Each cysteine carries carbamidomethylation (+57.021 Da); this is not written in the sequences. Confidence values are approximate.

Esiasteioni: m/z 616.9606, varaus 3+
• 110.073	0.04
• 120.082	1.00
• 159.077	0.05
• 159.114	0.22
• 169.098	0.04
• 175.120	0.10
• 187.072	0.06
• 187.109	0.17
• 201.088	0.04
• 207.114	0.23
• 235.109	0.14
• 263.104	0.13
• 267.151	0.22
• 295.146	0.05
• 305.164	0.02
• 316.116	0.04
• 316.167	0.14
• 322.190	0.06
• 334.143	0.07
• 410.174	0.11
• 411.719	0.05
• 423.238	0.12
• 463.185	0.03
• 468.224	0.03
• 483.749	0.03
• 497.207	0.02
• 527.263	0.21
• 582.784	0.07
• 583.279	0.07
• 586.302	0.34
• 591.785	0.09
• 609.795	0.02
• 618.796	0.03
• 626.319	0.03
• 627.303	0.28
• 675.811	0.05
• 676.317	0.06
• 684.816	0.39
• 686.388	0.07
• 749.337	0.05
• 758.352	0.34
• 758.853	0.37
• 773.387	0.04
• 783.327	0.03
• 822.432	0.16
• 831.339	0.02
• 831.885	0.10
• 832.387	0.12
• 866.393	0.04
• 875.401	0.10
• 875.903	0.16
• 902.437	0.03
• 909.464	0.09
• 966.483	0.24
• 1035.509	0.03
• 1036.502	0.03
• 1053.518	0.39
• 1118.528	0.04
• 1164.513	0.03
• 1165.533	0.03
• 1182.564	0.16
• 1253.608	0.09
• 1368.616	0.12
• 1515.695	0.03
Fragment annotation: immonium H = 110.073, immonium F = 120.082, DA-CO internal = 159.077, a2 = 159.114, b2-H2O = 169.098, y1 = 175.120, DA internal = 187.072, b2 = 187.109, AE internal = 201.088, SF-CO internal = 207.114, SF internal = 235.109, FD internal = 263.104, FF-CO internal = 267.151, FF internal = 295.146, y2-NH3 = 305.164, DAE internal = 316.116, b3-H2O = 316.167, y2 = 322.190, FDA internal = 334.143, FFD internal = 410.174, y6++ = 411.719, y3 = 423.238, FDAE internal = 463.185, y8++ = 483.749, SFFD internal = 497.207, y9++ = 527.263, y10-H2O++ = 582.784, y4 = 586.302, y10++ = 591.785, y11-NH3++ = 618.796, y11++ = 627.303, y12-H2O++ = 675.811, y12-H2O++ isotope = 676.317, y12++ = 684.816, y13++ = 758.352, y13++ isotope = 758.853, y6 = 822.432, y14++ = 831.885, y14++ isotope = 832.387, y15-H2O++ = 866.393, y15++ = 875.401, y15++ isotope = 875.903, y7 = 909.464, y8 = 966.483, y9-H2O = 1035.509, y9 = 1053.518, b11 = 1164.513, y10-NH3 = 1165.533, y10 = 1182.564, y11 = 1253.608, y12 = 1368.616, y13 = 1515.695
Possible peptides:
1. VSFFDAESGSHVYTFR | confident
Modifications: none
Monoisotopic mass: 1847.8479 Da
Precursor error: +6.5 ppm
Share of listed intensity explained: 94%
Bond coverage: 15 of 15
Neutral mass: 1847.860 Da

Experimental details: The sample was prepared from Homo sapiens. Fragmentation technique: HCD.